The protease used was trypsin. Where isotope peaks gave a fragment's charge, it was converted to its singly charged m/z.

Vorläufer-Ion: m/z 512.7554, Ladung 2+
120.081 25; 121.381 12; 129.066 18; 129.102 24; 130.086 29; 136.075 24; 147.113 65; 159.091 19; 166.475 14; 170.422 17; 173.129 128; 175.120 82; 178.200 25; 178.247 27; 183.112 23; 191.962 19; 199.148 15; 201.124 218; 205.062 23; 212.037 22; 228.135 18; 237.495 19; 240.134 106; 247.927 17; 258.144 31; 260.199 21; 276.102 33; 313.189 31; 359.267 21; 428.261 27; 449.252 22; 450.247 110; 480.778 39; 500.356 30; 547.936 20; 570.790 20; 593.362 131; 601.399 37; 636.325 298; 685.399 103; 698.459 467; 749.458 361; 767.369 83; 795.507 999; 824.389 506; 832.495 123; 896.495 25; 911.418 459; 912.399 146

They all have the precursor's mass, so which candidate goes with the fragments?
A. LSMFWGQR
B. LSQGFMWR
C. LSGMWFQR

Choice C (LSGMWFQR).

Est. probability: 0.99
Peak identities:
| m/z | ion |
|---|---|
| 175.12 | y1 |
| 450.25 | y3 |
| 636.33 | y4 |
| 767.37 | y5 |
| 824.39 | y6 |
| 911.42 | y7 |
| 201.12 | b2 |
| 258.14 | b3 |
| 183.11 | b2-H2O |
| 240.13 | b3-H2O |
| 173.13 | a2 |
| 276.10 | internal-SGM |
| 120.08 | imm(F) |
| 159.09 | imm(W) |